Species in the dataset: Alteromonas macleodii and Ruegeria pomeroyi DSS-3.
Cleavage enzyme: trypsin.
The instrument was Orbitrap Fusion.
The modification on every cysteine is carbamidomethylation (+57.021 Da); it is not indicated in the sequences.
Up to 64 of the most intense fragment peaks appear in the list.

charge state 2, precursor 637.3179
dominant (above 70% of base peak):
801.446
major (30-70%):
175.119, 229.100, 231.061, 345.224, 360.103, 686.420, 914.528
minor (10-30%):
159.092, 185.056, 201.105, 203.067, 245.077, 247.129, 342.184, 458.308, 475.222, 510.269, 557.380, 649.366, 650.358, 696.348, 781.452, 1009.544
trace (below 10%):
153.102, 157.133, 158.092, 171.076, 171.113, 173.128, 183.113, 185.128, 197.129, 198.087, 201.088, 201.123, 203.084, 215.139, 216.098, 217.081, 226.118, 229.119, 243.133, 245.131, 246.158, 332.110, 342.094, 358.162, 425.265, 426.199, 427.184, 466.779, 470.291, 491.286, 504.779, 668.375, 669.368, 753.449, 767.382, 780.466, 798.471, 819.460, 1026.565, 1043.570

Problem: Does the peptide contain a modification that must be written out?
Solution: Negative.

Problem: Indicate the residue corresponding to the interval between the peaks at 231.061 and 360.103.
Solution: Measured gap 129.042 versus residue mass 129.043: a match to glutamate (E).

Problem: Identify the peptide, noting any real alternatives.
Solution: DDEIDEVLGLR (0.99)

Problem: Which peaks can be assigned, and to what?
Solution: y1+ = 175.119, y3+ = 345.224, y4+ = 458.308, y5+ = 557.380, y6+ = 686.420, y7+ = 801.446, y8+ = 914.528, y9+ = 1043.570, b2+ = 231.061, b3+ = 360.103, y1-NH3+ = 158.092, b3-H2O+ = 342.094, a2+ = 203.067, a3+ = 332.110, internal-LG = 171.113, internal-ID-CO = 201.123, internal-EI-CO = 215.139, internal-DE-CO = 217.081, internal-ID = 229.119, internal-EI = 243.133, internal-DE = 245.077, internal-DEI = 358.162